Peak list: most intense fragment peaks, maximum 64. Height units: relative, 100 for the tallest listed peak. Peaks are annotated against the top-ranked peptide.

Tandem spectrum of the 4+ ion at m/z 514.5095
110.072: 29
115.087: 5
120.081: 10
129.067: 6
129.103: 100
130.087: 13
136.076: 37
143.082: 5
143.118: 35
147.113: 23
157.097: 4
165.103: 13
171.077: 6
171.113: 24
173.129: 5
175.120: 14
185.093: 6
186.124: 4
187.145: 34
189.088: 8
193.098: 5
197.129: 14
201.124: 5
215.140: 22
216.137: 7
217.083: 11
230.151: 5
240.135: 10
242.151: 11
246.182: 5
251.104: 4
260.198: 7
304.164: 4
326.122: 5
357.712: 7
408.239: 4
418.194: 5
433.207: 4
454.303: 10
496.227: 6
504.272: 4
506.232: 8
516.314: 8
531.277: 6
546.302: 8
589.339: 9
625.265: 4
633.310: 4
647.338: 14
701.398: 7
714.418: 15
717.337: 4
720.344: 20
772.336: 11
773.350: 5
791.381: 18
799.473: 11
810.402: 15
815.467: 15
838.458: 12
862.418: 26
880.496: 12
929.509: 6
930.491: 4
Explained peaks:
m/z 110.072: immonium H
m/z 129.103: y1-H2O
m/z 130.087: y1-NH3
m/z 136.076: immonium Y
m/z 143.082: b3-H2O²⁺
m/z 147.113: y1
m/z 173.129: y3²⁺
m/z 216.137: b2
m/z 246.182: y2
m/z 418.194: b4
m/z 531.277: b5
m/z 717.337: b7
m/z 810.402: y15-H2O²⁺
m/z 880.496: y8
Putative IDs:
* SKSDLADYSAHPDHVSVVK	strong, 90%
Mods: none
Formula: C89H139N25O31
Calculated mass: 2054.0069 Da
Error: +1.0 ppm
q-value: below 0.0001
Neutral mass: 2054.009 Da
Order not shown by the fragments: S1-K2, S3-D4, A6-D7, Y8-H11, P12-S16

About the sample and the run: The digest was prepared with trypsin. Fragmentation was carried out by HCD.